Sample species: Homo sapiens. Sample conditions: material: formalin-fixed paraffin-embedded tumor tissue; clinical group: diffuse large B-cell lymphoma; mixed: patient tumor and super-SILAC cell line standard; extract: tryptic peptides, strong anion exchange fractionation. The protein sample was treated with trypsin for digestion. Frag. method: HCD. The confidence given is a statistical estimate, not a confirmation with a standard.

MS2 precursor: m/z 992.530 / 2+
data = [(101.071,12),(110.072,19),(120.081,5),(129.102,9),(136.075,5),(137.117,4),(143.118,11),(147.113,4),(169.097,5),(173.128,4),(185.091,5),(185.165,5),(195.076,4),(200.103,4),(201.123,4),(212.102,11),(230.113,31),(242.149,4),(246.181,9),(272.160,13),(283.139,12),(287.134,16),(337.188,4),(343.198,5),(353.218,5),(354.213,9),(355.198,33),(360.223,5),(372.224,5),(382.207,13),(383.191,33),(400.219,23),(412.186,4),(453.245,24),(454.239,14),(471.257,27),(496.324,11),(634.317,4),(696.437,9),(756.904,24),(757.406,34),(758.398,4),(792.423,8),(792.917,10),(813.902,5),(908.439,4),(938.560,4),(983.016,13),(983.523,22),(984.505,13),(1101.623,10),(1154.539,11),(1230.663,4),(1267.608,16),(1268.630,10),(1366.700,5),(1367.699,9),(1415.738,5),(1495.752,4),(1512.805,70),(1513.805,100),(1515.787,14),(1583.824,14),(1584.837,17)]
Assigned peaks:
ion	m/z
y(1) +K	147.113
y(2) +V	246.181
y(4) +HI	496.324
y(6) +SL	696.437
y(8) +EI	938.560
y(9) +Y	1101.623
y(10) +E	1230.663
y(12) +GQ	1415.738
y(13) +P	1512.805
y(13)^2	756.904
y(14) +A	1583.824
y(14)^2	792.423
b(2) +QT	230.113
b(3) +G	287.134
b(4) +L	400.219
b(5) +A	471.257
y(1)-18	129.102
b(2)-18	212.102
b(4)-18	382.207
b(4)-17	383.191
b(5)-18	453.245
a(1)	101.071
a(4)	372.224
precursor-18^2	983.016
precursor-17^2	983.523
int. AP	169.097
int. IS-28	173.128
int. IS	201.123
int. GLA	242.149
int. TGL	272.160
int. PGQ	283.139
int. TGLA	343.198
Imm-H	110.072
Imm-Y	136.075
y(13)^2 isotope	757.406
y(14)^2 isotope	792.917
y(13) isotope	1513.805
y(14) isotope	1584.837
Assignment: QTGLAPGQEYEISLHIVK isolated at M+1 (confidence 0.90)
PTMs: none
Share of listed intensity explained: 76%
Bond coverage: 12 of 17
From protein: Tenascin (TNC, P24821)
Location: 770-787
Taxon: Homo sapiens
Observed mass: 1983.045 Da (M+1 peak)